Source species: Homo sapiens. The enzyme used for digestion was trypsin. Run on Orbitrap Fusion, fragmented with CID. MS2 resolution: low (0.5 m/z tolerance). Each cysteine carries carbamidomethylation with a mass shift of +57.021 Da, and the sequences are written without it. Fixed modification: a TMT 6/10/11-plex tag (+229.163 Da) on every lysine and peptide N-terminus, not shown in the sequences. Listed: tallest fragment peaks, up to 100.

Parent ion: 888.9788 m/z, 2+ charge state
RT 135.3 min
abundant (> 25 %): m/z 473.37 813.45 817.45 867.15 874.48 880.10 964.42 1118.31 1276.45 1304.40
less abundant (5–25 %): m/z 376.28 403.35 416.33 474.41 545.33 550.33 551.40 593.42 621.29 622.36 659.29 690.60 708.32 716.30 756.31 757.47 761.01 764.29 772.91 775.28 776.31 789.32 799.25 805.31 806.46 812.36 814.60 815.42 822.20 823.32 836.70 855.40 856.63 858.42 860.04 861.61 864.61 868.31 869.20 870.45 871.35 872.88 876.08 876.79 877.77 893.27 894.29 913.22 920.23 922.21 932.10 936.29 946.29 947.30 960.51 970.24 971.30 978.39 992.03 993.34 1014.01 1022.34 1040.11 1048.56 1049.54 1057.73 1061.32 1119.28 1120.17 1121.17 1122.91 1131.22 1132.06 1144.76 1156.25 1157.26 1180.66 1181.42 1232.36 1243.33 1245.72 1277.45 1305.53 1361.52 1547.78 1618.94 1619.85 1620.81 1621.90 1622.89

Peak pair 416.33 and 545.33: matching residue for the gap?
Between the peaks lies a gap of 129.00, matching glutamate (E), for which the residue mass is 129.04.

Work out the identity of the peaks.
mz,ion
376.28,y1
416.33,b1
473.37,y2
474.41,y2 iso1
545.33,b2
659.29,b3 or y3
716.30,b4 or y4
799.25,b5-H2O
813.45,y5
814.60,y5 iso1
817.45,b5
880.10,precursor-H2O²⁺
946.29,b6-H2O
960.51,y6
964.42,b6
1118.31,b8 or y8
1304.40,b9
1305.53,b9 iso1
1361.52,y10

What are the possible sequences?
WENGTFPGWPK [0.99]

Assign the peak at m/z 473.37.
Peak m/z 473.37 -> y2: the last 2 residues (PK), charge 1+.

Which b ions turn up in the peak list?
b1, b2, b5, b6 and b9.

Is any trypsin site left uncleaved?
The peptide contains none.

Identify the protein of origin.
Splicing factor 3A subunit 3 (SF3A3, Q12874), residues 221 to 231.